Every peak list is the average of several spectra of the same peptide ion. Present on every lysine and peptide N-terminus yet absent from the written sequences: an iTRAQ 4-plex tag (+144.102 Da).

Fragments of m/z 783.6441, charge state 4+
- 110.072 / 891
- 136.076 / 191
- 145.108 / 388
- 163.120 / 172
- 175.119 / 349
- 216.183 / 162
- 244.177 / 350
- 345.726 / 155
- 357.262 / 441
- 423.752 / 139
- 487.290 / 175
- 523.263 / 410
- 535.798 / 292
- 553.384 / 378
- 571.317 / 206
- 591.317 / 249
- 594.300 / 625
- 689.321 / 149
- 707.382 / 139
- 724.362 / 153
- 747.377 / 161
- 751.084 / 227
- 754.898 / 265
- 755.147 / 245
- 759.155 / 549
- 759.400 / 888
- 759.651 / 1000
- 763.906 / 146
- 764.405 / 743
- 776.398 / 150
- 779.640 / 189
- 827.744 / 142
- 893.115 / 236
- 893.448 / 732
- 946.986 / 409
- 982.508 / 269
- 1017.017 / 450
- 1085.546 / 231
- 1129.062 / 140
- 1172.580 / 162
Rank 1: VIPVHSSHS[Phospho]APIRPSYSAQEGLAGYQR (0.45); VIPVHS[Phospho]SHSAPIRPSYSAQEGLAGYQR (0.25); VIPVHSS[Phospho]HSAPIRPSYSAQEGLAGYQR (0.25)
The doubt is over which residue is modified.
Taxon: Mus musculus
Fragment annotation (best match):
- 110.072 / 891 [immonium H]
- 136.076 / 191 [immonium Y]
- 145.108 / 388 [intact tag]
- 163.120 / 172 [?]
- 175.119 / 349 [y1]
- 216.183 / 162 [a1]
- 244.177 / 350 [b1]
- 345.726 / 155 [b5^2+]
- 357.262 / 441 [b2]
- 423.752 / 139 [b7-H2O^2+]
- 487.290 / 175 [?]
- 523.263 / 410 [y4]
- 535.798 / 292 [b9-H3PO4^2+]
- 553.384 / 378 [b4]
- 571.317 / 206 [b10-H3PO4^2+]
- 591.317 / 249 [?]
- 594.300 / 625 [y5]
- 689.321 / 149 [?]
- 707.382 / 139 [y6]
- 724.362 / 153 [?]
- 747.377 / 161 [y7-NH3]
- 751.084 / 227 [?]
- 754.898 / 265 [?]
- 755.147 / 245 [?]
- 759.155 / 549 [parent-H3PO4^4+]
- 759.400 / 888 [parent-H3PO4^4+ 13C]
- 759.651 / 1000 [parent-H3PO4^4+ 13C2]
- 763.906 / 146 [?]
- 764.405 / 743 [y7]
- 776.398 / 150 [?]
- 779.640 / 189 [?]
- 827.744 / 142 [?]
- 893.115 / 236 [?]
- 893.448 / 732 [y8]
- 946.986 / 409 [y17^2+]
- 982.508 / 269 [y18^2+]
- 1017.017 / 450 [y19-H3PO4^2+]
- 1085.546 / 231 [y20-H3PO4^2+]
- 1129.062 / 140 [y21-H3PO4^2+]
- 1172.580 / 162 [y22-H3PO4^2+]

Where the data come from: organism=Mus musculus. Peptides were fragmented with HCD.